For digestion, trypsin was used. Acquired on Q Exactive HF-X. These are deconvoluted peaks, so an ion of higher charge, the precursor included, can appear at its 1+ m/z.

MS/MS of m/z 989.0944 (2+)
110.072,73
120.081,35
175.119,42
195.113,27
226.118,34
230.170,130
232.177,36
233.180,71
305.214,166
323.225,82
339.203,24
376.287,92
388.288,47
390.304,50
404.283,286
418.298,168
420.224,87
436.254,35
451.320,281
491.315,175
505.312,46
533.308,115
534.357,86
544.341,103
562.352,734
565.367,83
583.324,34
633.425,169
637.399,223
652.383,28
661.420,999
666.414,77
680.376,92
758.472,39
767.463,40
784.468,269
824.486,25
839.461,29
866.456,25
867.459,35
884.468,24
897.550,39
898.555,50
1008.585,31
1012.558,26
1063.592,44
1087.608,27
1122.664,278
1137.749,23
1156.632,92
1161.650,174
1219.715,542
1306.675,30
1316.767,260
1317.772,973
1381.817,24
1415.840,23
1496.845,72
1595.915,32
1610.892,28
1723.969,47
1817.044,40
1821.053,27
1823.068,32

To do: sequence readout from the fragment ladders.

Precursor at m/z 989.0944 and 2+, hence neutral mass 1976.174 Da.

From a start of water plus a proton (19.018), the y ions read from the C-terminal end:
y1 451.320: +432.302 = K(+304.21)
y2 637.399: +186.079 = W
y3 784.468: +147.069 = F
y4 897.550: +113.082 = L/I
y6 1122.664: +225.114 = a gap that fits P + Q (order open)
y7 1219.715: +97.051 = P
y8 1316.767: +97.052 = P
y9 1415.840: +99.073 = V
From the end of the y ladder to the whole peptide (MH+): 561.34 = a gap that fits A + W, or R + T, after taking off the terminal +304.21 (order open)

b fragments, read from the N-terminus, starting with one proton (1.007):
b1 404.283: +403.276 = V with the terminal +304.21
b2 491.315: +87.032 = S
b3 562.352: +71.037 = A
b4 661.420: +99.068 = V
b5 758.472: +97.052 = P

These steps get as far as [+304.2071]-VSAVPP<gap 225.114>LFWK[+304.2071], leaving the gaps open. Any L could be I.

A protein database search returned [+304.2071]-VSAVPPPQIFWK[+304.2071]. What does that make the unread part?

225.114 Da is PQ, whose residues add up to 225.111.
Whole peptide: calculated 1976.174 Da, measured 1976.174.

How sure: 99%
Peak labels:
120.081,imm. F
195.113,int. PP
226.118,int. PQ
305.214,intact tag
339.203,int. PQI
376.287,a1
404.283,b1
420.224,int. PPPQ
436.254,int. PPQI
451.320,y1
491.315,b2
533.308,int. PPPQI
534.357,a3
544.341,b3-H2O
562.352,b3
583.324,int. PPQIF
633.425,a4
637.399,y2
661.420,b4
680.376,int. PPPQIF
758.472,b5
784.468,y3
897.550,y4
1008.585,y5-NH3
1122.664,y6
1219.715,y7
1316.767,y8
1415.840,y9